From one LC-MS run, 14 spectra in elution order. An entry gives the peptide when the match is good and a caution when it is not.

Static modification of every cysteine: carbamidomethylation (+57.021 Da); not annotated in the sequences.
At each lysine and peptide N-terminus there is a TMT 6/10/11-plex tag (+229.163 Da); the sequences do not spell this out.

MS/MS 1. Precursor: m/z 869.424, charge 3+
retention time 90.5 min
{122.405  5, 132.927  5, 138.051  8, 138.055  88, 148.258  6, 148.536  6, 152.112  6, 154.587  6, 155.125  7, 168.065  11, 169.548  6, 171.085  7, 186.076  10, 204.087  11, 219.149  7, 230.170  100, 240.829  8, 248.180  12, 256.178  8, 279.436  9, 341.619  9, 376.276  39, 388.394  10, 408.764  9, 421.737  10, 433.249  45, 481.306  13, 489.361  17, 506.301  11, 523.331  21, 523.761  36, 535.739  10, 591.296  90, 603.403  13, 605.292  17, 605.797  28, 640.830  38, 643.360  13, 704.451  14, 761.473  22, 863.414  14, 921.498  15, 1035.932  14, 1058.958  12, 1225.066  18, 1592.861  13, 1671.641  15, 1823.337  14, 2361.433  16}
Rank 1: HRHPECYVCTDCGTNLK with an M+1 precursor
ID confidence: 99%
Cleavages seen: 9 of 16 | From protein: PDZ and LIM domain protein 1 (PDLIM1, O00151) | Observed mass: 2605.250 Da (M+1 peak)
Interpreted peaks: 230.170 = whole tag, 376.276 = y1, 489.361 = y2, 506.301 = b2-NH3, 523.331 = b2, 523.761 = b6²⁺, 603.403 = y3, 605.292 = b7²⁺, 605.797 = b7²⁺ M+1, 643.360 = b3-NH3, 704.451 = y4, 761.473 = y5, 863.414 = prec-NH3³⁺, 921.498 = y6, 1058.958 = b15²⁺

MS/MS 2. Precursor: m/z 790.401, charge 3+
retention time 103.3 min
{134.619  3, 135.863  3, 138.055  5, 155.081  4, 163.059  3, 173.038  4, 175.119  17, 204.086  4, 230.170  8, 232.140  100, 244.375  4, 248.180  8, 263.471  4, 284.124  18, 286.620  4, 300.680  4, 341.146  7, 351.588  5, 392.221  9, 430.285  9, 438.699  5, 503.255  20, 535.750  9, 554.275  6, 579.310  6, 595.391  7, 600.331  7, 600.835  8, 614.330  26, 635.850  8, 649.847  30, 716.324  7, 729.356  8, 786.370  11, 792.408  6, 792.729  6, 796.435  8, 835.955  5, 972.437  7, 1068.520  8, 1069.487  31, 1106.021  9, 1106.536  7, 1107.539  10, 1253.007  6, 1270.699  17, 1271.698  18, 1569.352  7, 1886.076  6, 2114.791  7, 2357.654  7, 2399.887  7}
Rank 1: SLPREESAGAAPGEGPEGVDGR with an M+2 precursor
ID confidence: 90%
Cleavages seen: 9 of 21 | From protein: 1-phosphatidylinositol 4,5-bisphosphate phosphodiesterase beta-2 (PLCB2, Q00722) | Observed mass: 2368.181 Da (M+2 peak)
Interpreted peaks: 155.081 = internal PG, 175.119 = y1, 230.170 = whole tag, 232.140 = y2, 284.124 = internal PGE, 341.146 = internal PGEG, 430.285 = b2, 503.255 = y5, 614.330 = b10²⁺, 649.847 = b11²⁺, 729.356 = y7, 786.370 = y8, 972.437 = y10, 1068.520 = b20²⁺, 1069.487 = y11

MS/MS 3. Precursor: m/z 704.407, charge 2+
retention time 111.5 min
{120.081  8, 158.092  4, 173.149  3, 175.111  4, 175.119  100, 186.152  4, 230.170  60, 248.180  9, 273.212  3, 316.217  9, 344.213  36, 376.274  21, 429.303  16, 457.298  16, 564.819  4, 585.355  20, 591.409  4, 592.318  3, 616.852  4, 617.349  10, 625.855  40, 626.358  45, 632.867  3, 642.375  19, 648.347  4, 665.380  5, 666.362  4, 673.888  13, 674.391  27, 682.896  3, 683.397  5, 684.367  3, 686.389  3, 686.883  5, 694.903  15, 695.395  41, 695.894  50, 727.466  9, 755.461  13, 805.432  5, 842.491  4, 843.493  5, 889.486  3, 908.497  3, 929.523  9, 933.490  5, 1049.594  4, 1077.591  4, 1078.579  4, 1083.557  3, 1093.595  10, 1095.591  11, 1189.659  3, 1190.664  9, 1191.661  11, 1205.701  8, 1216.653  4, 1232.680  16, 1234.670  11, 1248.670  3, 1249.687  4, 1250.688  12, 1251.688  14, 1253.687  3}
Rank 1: NLQGISSFRR with an M+1 precursor
ID confidence: 99%
Cleavages seen: 8 of 9 | From protein: Collagen alpha-2(VI) chain (COL6A2, P12110) | Observed mass: 1406.799 Da (M+1 peak)
Interpreted peaks: 120.081 = immonium F, 158.092 = y1-NH3, 175.119 = y1, 230.170 = whole tag, 316.217 = a1, 344.213 = b1, 429.303 = a2, 457.298 = b2, 585.355 = b3, 616.852 = b9²⁺, 617.349 = b9²⁺ M+1, 642.375 = b4, 694.903 = prec-H2O²⁺, 695.395 = prec-NH3²⁺, 695.894 = prec-NH3²⁺ M+1, 727.466 = a5, 755.461 = b5, 805.432 = y7-NH3, 842.491 = b6, 843.493 = b6 M+1, 929.523 = b7, 933.490 = y8-NH3

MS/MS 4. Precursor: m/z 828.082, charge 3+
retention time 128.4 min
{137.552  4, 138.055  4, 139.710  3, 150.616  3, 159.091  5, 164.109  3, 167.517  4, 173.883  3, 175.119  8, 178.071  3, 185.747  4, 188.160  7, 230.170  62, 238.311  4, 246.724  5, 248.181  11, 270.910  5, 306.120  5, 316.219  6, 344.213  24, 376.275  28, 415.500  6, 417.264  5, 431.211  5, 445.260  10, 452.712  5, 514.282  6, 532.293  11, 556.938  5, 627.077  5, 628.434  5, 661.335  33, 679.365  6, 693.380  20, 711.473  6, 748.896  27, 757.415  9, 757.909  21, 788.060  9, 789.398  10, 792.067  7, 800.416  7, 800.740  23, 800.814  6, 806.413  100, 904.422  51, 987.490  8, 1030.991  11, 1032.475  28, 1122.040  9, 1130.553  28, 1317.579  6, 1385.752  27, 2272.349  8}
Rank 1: NTSEQDQPMGGWEM[Oxidation]IRK with an M+1 precursor
ID confidence: 70%
Other contenders: NTSEQDQPM[Oxidation]GGWEMIRK with an M+1 precursor (20%); NTSEQDQPMGGW[Oxidation]EMIRK with an M+1 precursor (5%)
Localization is not certain.
From protein: Lamin-B1 (LMNB1, P20700) | Observed mass: 2481.224 Da (M+1 peak)
Interpreted peaks under the best match: 159.091 = immonium W, 230.170 = whole tag, 316.219 = a1, 344.213 = b1, 376.275 = y1, 417.264 = a2, 445.260 = b2, 514.282 = b3-H2O, 532.293 = b3, 628.434 = y3-NH3, 661.335 = b4, 789.398 = b5, 806.413 = prec-CH4SO³⁺, 904.422 = b6, 1032.475 = b7, 1317.579 = b10, 1385.752 = y10-CH4SO

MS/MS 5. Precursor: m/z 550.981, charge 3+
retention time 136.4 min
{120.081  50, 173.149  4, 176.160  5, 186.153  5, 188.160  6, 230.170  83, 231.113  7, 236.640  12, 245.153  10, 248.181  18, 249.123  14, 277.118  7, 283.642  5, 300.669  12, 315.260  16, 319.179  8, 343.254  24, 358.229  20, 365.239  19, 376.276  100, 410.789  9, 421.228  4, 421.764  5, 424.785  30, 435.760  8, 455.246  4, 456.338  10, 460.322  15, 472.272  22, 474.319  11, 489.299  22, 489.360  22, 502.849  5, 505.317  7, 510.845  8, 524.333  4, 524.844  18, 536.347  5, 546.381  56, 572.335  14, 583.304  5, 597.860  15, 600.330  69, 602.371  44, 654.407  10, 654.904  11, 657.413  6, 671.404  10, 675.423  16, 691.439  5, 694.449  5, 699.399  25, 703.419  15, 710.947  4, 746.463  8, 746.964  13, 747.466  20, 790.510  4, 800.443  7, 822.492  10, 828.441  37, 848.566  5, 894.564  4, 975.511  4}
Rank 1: QNQVEFEGLK with an M+1 precursor
ID confidence: 99%
Cleavages seen: 9 of 9 | From protein: Protein bicaudal D homolog 2 (BICD2, Q8TD16) | Observed mass: 1649.921 Da (M+1 peak)
Interpreted peaks: 120.081 = immonium F, 230.170 = whole tag, 249.123 = internal EF-CO, 277.118 = internal EF, 358.229 = b1, 376.276 = y1, 455.246 = b2-NH3, 472.272 = b2, 489.360 = y2, 546.381 = y3, 572.335 = a3, 583.304 = b3-NH3, 600.330 = b3, 657.413 = y4-H2O, 671.404 = a4, 675.423 = y4, 699.399 = b4, 800.443 = a5, 822.492 = y5, 828.441 = b5, 975.511 = b6

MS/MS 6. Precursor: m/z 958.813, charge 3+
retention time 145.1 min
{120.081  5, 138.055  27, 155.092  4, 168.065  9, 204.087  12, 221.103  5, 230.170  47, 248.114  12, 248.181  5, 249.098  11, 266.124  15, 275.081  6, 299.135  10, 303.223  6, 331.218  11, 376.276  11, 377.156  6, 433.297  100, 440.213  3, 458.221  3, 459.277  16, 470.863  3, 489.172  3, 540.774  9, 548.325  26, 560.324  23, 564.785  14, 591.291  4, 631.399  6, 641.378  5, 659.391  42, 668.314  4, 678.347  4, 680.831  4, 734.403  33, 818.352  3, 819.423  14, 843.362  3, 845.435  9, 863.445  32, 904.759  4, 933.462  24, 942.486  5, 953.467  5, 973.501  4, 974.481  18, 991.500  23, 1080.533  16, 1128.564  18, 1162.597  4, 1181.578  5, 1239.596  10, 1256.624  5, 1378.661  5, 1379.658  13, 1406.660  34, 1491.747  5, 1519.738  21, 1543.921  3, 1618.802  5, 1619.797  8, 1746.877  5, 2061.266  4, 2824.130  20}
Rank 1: TQTVCNFTD[Dehydrated]GALVQHQEWDGK
ID confidence: 85%
Cleavages seen: 18 of 20 | Observed mass: 2873.417 Da
Interpreted peaks: 120.081 = immonium F, 230.170 = whole tag, 266.124 = internal QH, 275.081 = internal CN, 303.223 = a1, 331.218 = b1, 376.276 = y1, 433.297 = y2, 459.277 = b2, 548.325 = y3, 560.324 = b3, 564.785 = y7²⁺, 631.399 = a4, 641.378 = b4-H2O, 659.391 = b4, 678.347 = y9²⁺, 734.403 = y4, 819.423 = b5, 845.435 = y5-H2O, 863.445 = y5, 933.462 = b6, 973.501 = y6-H2O, 974.481 = y6-NH3, 991.500 = y6, 1080.533 = b7, 1128.564 = y7, 1181.578 = b8, 1239.596 = y8-NH3, 1256.624 = y8, 1378.661 = a11, 1406.660 = b11, 1491.747 = a12, 1519.738 = b12, 1618.802 = b13, 1619.797 = b13 M+1, 1746.877 = b14

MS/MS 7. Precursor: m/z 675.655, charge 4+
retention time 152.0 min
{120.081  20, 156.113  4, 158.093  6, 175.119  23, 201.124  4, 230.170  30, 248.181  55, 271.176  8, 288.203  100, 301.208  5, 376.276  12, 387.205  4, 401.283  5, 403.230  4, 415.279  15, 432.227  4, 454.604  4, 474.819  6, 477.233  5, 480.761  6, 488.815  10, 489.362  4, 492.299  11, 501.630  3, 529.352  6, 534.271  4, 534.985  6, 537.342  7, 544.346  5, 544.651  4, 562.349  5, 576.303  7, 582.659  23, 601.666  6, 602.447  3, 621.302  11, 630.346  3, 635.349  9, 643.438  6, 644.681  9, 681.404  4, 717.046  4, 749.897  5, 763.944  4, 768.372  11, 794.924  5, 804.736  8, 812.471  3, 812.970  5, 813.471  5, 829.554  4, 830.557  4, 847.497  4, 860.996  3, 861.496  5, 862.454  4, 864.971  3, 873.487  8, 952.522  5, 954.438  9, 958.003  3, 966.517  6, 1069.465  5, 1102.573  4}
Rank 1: KIEFPPPNEEARLDILK with an M+3 precursor
ID confidence: 98%
Cleavages seen: 9 of 16 | From protein: 26S proteasome regulatory subunit 8 (PSMC5, P62195) | Observed mass: 2698.591 Da (M+3 peak)
Interpreted peaks: 120.081 = immonium F, 230.170 = whole tag, 376.276 = y1, 415.279 = b3²⁺, 488.815 = b4²⁺, 489.362 = y2, 529.352 = y7²⁺, 537.342 = b5²⁺, 602.447 = y3, 763.944 = y11²⁺, 812.471 = y12²⁺, 812.970 = y12²⁺ M+1, 813.471 = y12²⁺ M+2, 829.554 = b3, 830.557 = y5, 860.996 = y13²⁺, 861.496 = y13²⁺ M+1

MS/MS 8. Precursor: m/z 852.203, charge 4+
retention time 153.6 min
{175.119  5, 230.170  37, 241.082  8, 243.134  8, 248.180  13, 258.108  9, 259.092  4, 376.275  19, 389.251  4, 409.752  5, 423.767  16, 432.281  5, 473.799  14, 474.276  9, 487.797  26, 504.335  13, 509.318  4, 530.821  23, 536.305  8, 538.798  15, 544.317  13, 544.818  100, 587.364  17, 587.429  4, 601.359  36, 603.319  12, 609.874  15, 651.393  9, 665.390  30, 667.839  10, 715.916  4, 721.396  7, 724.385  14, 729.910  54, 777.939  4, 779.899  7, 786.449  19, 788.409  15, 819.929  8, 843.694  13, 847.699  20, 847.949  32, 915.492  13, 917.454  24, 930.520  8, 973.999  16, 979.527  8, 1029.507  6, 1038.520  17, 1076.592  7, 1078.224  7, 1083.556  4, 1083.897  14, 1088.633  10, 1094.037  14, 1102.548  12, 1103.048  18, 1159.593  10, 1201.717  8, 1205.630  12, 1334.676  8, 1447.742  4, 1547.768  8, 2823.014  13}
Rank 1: KMQQNIQELEEQLEEEESARQK with an M+1 precursor
ID confidence: 99%
Cleavages seen: 17 of 21 | From protein: Myosin-9 (MYH9, P35579) | Observed mass: 3404.783 Da (M+1 peak)
Interpreted peaks: 230.170 = whole tag, 241.082 = internal EE-H2O, 243.134 = internal EL, 258.108 = internal QE, 259.092 = internal EE, 376.275 = y1, 409.752 = y5²⁺, 423.767 = b3²⁺, 474.276 = y6²⁺, 487.797 = b4²⁺, 504.335 = y2, 536.305 = b5-NH3²⁺, 538.798 = y7²⁺, 544.818 = b5²⁺, 587.429 = b1, 601.359 = b6²⁺, 603.319 = y8²⁺, 665.390 = b7²⁺, 667.839 = y9²⁺, 721.396 = b8-NH3²⁺, 724.385 = y10²⁺, 729.910 = b8²⁺, 777.939 = b9-NH3²⁺, 779.899 = y11-NH3²⁺, 786.449 = b9²⁺, 788.409 = y11²⁺, 847.699 = prec-NH3⁴⁺, 847.949 = prec-NH3⁴⁺ M+1, 915.492 = b11²⁺, 917.454 = y13²⁺, 930.520 = y6-NH3, 973.999 = y14²⁺, 979.527 = b12²⁺, 1029.507 = y15-H2O²⁺, 1038.520 = y15²⁺, 1076.592 = y7, 1088.633 = b5, 1094.037 = y16-NH3²⁺, 1102.548 = y16²⁺, 1103.048 = y16²⁺ M+1, 1201.717 = b6, 1205.630 = y8, 1334.676 = y9, 1447.742 = y10

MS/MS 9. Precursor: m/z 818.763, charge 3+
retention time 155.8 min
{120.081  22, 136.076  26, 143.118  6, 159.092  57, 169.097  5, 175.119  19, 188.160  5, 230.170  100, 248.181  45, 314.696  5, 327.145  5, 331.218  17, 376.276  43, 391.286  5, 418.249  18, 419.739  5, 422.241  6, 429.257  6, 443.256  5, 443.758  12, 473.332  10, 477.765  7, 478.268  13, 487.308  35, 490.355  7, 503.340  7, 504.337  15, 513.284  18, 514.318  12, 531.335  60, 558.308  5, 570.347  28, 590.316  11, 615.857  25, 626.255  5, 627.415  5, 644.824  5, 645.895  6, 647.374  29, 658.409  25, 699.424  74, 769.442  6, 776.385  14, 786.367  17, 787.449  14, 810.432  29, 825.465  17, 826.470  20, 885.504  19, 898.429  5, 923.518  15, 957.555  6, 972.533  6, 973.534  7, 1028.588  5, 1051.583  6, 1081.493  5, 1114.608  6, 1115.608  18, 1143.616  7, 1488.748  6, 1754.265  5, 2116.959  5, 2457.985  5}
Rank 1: TSLPAWSAAMDAGLEAM[Oxidation]QK with an M+2 precursor
ID confidence: 70%
Other contenders: TSLPAWSAAM[Oxidation]DAGLEAMQK with an M+2 precursor (25%)
Localization is not certain.
From protein: Triokinase/FMN cyclase (TKFC, Q3LXA3) | Observed mass: 2453.267 Da (M+2 peak)
Interpreted peaks under the best match: 159.092 = immonium W, 230.170 = whole tag, 331.218 = b1, 376.276 = y1, 418.249 = b2, 487.308 = y2-NH3, 503.340 = a3, 504.337 = y2, 531.335 = b3, 658.409 = y4-CH4SO, 699.424 = b5, 787.449 = y5-CH4SO, 885.504 = b6, 957.555 = y7-CH4SO, 972.533 = b7, 973.534 = b7 M+1, 1028.588 = y8-CH4SO, 1114.608 = b9, 1115.608 = b9 M+1, 1143.616 = y9-CH4SO, 1488.748 = b13

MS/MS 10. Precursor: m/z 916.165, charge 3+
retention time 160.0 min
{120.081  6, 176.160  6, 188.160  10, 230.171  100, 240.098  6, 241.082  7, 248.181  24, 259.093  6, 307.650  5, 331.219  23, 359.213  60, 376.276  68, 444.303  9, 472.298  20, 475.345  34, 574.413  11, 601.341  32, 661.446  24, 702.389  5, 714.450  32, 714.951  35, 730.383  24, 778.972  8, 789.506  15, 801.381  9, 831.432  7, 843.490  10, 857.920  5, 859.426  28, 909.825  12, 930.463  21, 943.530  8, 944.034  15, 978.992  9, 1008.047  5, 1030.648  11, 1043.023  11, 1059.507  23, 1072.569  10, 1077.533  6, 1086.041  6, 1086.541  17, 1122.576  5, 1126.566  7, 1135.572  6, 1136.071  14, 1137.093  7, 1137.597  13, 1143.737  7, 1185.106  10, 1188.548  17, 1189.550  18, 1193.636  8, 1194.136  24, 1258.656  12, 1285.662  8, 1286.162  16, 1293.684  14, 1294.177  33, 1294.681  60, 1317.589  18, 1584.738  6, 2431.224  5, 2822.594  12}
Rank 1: ELEEEAEEEQRILQQSVVK with an M+2 precursor
ID confidence: 99%
Cleavages seen: 16 of 18 | From protein: Phosducin-like protein 3 (PDCL3, Q9H2J4) | Observed mass: 2745.473 Da (M+2 peak)
Interpreted peaks: 230.171 = whole tag, 241.082 = internal EE-H2O, 259.093 = internal EE, 331.219 = a1, 359.213 = b1, 376.276 = y1, 444.303 = a2, 472.298 = b2, 475.345 = y2, 574.413 = y3, 601.341 = b3, 661.446 = y4, 702.389 = a4, 714.450 = y10²⁺, 714.951 = y10²⁺ M+1, 730.383 = b4, 778.972 = y11²⁺, 789.506 = y5, 801.381 = b11²⁺, 831.432 = a5, 843.490 = y12²⁺, 857.920 = b12²⁺, 859.426 = b5, 909.825 = prec-NH3³⁺, 930.463 = b6, 943.530 = y14²⁺, 944.034 = y14²⁺ M+1, 1008.047 = y15²⁺, 1030.648 = y7, 1059.507 = b7, 1072.569 = y16²⁺, 1077.533 = b16-NH3²⁺, 1086.041 = b16²⁺, 1086.541 = b16²⁺ M+1, 1126.566 = b17-H2O²⁺, 1135.572 = b17²⁺, 1136.071 = b17²⁺ M+1, 1137.093 = y17²⁺, 1137.597 = y17²⁺ M+1, 1143.737 = y8, 1185.106 = b18²⁺, 1188.548 = b8, 1189.550 = b8 M+1, 1193.636 = y18²⁺, 1194.136 = y18²⁺ M+1, 1317.589 = b9, 1584.738 = b11-NH3

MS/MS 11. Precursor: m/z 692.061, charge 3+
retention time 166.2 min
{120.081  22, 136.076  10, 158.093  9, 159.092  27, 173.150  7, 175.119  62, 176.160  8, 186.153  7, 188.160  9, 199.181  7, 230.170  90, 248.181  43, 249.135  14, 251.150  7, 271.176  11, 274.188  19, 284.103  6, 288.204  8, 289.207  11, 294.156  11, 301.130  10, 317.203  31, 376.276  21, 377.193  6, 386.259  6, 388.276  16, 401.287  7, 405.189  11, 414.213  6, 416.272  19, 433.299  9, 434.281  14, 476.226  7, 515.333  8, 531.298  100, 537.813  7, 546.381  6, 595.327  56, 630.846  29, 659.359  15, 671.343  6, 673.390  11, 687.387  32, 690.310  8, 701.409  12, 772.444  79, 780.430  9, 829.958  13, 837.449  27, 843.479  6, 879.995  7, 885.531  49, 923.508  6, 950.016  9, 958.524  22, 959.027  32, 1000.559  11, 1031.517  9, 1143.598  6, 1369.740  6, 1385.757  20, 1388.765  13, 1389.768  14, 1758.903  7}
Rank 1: SVN[Deamidated]GKEDAIWNLLR
ID confidence: 99%
Cleavages seen: 11 of 13 | From protein: Lactotransferrin (LTF, P02788) | Observed mass: 2073.161 Da
Interpreted peaks: 158.093 = y1-NH3, 159.092 = immonium W, 175.119 = y1, 230.170 = whole tag, 271.176 = y2-NH3, 288.204 = y2, 289.207 = a1, 301.130 = internal WN, 317.203 = b1, 388.276 = a2, 401.287 = y3, 414.213 = internal IWN, 416.272 = b2, 515.333 = y4, 531.298 = b3, 537.813 = b6²⁺, 595.327 = b7²⁺, 630.846 = b8²⁺, 659.359 = internal N[Deamidated]GKE, 687.387 = b9²⁺, 701.409 = y5, 772.444 = y11²⁺, 780.430 = b10²⁺, 829.958 = y12²⁺, 837.449 = b11²⁺, 885.531 = y7, 1000.559 = y8

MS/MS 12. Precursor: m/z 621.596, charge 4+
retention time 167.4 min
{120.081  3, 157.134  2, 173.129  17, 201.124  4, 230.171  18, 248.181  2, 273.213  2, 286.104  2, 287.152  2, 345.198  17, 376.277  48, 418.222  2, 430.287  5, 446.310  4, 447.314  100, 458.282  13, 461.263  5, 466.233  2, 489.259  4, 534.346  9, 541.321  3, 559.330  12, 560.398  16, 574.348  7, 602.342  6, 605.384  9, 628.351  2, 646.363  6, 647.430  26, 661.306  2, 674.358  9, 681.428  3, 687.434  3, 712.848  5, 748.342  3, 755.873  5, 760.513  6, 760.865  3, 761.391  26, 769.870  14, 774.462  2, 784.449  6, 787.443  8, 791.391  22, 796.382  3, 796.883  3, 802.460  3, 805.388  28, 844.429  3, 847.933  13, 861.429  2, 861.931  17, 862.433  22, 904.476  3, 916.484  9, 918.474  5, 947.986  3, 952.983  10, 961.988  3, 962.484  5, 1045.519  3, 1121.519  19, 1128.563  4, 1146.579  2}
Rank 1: DITSDTSGDFRNALLSLAK with an M+1 precursor
ID confidence: 99%
Cleavages seen: 15 of 18 | From protein: Annexin A1 (ANXA1, P04083) | Observed mass: 2482.355 Da (M+1 peak)
Interpreted peaks: 120.081 = immonium F, 173.129 = internal LS-CO, 201.124 = internal LS, 230.171 = whole tag, 345.198 = b1, 376.277 = y1, 418.222 = internal FRN, 430.287 = a2, 447.314 = y2, 458.282 = b2, 489.259 = internal FRNA, 541.321 = b3-H2O, 559.330 = b3, 560.398 = y3, 628.351 = b4-H2O, 646.363 = b4, 647.430 = y4, 681.428 = y10²⁺, 712.848 = b11²⁺, 760.513 = y5, 760.865 = b12-H2O²⁺, 761.391 = b5, 769.870 = b12²⁺, 796.382 = b13-H2O²⁺, 796.883 = b13-NH3²⁺, 802.460 = y13-NH3²⁺, 805.388 = b13²⁺, 844.429 = b6-H2O, 861.931 = b14²⁺, 862.433 = b6, 918.474 = b15²⁺, 952.983 = b16-H2O²⁺, 961.988 = b16²⁺, 962.484 = b16²⁺ M+1, 1121.519 = b9

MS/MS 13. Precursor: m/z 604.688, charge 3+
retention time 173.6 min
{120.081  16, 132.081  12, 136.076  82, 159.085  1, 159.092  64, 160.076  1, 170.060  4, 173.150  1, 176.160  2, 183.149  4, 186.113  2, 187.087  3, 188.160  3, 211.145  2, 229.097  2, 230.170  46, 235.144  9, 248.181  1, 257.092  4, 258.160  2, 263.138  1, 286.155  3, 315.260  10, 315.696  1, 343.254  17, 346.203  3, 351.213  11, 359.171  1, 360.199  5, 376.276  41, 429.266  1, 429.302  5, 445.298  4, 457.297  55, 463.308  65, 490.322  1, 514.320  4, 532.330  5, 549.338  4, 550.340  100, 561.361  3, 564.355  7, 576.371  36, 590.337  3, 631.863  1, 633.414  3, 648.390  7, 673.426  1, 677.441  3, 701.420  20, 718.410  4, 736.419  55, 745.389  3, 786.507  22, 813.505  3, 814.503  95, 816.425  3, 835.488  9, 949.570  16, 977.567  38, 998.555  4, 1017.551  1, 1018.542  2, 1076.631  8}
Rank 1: INFPIYVWSSK
ID confidence: 99%
Cleavages seen: 9 of 10 | From protein: Endoplasmin (HSP90B1, P14625) | Observed mass: 1811.042 Da
Interpreted peaks: 120.081 = immonium F, 136.076 = immonium Y, 159.092 = immonium W, 183.149 = internal PI-CO, 211.145 = internal PI, 230.170 = whole tag, 235.144 = internal YV-CO, 258.160 = internal VW-CO, 263.138 = internal YV, 286.155 = internal VW, 315.260 = a1, 343.254 = b1, 359.171 = internal NFP, 360.199 = y4-NH3²⁺, 376.276 = y1, 429.302 = a2, 445.298 = y2-H2O, 457.297 = b2, 463.308 = y2, 532.330 = y3-H2O, 550.340 = y3, 576.371 = a3, 673.426 = a4, 701.420 = b4, 718.410 = y4-H2O, 736.419 = y4, 786.507 = a5, 814.503 = b5, 835.488 = y5, 949.570 = a6, 977.567 = b6, 998.555 = y6, 1076.631 = b7

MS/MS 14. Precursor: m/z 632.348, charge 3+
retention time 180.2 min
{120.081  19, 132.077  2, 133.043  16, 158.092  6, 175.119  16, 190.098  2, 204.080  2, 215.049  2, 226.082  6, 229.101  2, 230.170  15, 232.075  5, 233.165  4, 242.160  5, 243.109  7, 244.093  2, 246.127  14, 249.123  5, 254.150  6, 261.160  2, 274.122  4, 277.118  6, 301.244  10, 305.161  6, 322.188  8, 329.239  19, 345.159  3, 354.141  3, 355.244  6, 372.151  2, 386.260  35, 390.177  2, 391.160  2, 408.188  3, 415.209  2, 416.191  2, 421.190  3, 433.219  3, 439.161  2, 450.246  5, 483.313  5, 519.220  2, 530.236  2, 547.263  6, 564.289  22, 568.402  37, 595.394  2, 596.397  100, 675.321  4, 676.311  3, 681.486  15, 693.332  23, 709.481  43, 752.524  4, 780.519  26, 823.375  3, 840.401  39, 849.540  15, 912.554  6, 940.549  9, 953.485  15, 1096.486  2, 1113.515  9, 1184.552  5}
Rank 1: VGPLLACLFENQFR with an M+2 precursor
ID confidence: 99%
Cleavages seen: 13 of 13 | From protein: Eosinophil peroxidase (EPX, P11678) | Observed mass: 1894.022 Da (M+2 peak)
Interpreted peaks: 120.081 = immonium F, 133.043 = immonium C(cam), 158.092 = y1-NH3, 175.119 = y1, 204.080 = internal AC-CO, 226.082 = internal EN-H2O, 230.170 = whole tag, 232.075 = internal AC, 233.165 = internal LF-CO, 243.109 = internal NQ, 244.093 = internal EN, 246.127 = internal CL-CO, 249.123 = internal FE-CO, 261.160 = internal LF, 274.122 = internal CL, 277.118 = internal FE, 301.244 = a1, 305.161 = y2-NH3, 322.188 = y2, 329.239 = b1, 345.159 = internal LAC, 354.141 = internal ENQ-H2O, 372.151 = internal ENQ, 386.260 = b2, 390.177 = internal NQF, 391.160 = internal FEN, 421.190 = internal CLF, 433.219 = y3-NH3, 450.246 = y3, 483.313 = b3, 519.220 = internal FENQ, 547.263 = y4-NH3, 564.289 = y4, 568.402 = a4, 596.397 = b4, 675.321 = y5-H2O, 676.311 = y5-NH3, 681.486 = a5, 693.332 = y5, 709.481 = b5, 752.524 = a6, 780.519 = b6, 823.375 = y6-NH3, 840.401 = y6, 912.554 = a7, 940.549 = b7, 953.485 = y7, 1096.486 = y8-NH3, 1113.515 = y8, 1184.552 = y9

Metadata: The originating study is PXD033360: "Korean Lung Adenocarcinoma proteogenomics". The sample derives from Homo sapiens. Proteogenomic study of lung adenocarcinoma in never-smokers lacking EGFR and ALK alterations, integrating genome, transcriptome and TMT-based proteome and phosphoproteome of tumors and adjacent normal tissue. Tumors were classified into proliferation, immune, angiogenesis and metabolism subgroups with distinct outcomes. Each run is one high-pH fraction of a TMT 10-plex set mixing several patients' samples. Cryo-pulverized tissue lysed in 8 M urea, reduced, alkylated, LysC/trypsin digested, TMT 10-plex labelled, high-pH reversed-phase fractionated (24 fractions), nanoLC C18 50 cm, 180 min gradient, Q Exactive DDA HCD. Sample details: material: lung tissue; clinical group: never-smoker lung adenocarcinoma without EGFR or ALK alteration; extract: tryptic peptides, high-pH reversed-phase fraction, global proteome; fraction: 9. The enzyme used for digestion was trypsin. Instrument: Q Exactive (fragmentation by HCD).